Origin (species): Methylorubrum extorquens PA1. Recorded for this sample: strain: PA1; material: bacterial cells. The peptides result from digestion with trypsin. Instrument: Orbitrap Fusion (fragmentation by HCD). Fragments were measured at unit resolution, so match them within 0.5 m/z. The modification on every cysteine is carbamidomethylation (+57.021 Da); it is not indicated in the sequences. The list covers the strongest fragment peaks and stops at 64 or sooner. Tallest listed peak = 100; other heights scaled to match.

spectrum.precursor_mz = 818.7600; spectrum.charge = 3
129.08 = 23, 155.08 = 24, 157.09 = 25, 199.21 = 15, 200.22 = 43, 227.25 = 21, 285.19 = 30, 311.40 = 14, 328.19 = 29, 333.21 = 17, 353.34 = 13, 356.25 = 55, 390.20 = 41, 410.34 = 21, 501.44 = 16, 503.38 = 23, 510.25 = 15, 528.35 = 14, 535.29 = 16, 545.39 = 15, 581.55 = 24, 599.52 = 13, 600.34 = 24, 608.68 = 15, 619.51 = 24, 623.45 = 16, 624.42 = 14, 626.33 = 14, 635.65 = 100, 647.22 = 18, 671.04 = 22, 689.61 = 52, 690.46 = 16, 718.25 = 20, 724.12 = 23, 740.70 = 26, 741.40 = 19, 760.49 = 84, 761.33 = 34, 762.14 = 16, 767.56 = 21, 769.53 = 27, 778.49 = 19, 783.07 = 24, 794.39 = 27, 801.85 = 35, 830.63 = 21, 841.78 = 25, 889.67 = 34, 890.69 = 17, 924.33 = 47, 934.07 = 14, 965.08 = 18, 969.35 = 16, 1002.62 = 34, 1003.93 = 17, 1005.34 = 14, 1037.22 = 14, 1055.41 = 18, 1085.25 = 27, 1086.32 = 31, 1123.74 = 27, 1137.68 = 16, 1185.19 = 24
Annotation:
y3: 333.21
y4: 390.20
y5: 503.38
y7: 689.61
y8: 760.49
y9: 889.67
y10: 1002.62
y13^2: 635.65
y14^2: 671.04
b2: 200.22
b4: 356.25
b7: 623.45
y7 13C: 690.46
y8 13C: 761.33
y9 13C: 890.69
Shortlist:
1) AQGVPAVFGDATAPGILEAADIGSAR	0.90
Molecular formula: C107H172N30O36 | Calculated monoisotopic mass: 2453.2551 Da | Precursor mass error: +1.3 ppm | Cleavages seen: 12 of 25 | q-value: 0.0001 | Measured neutral mass: 2453.258 Da | Order taken from the database: A1-Q2, G3-V4, P5-V7, F8-T12, P14-I16, A20-D21, S24-R26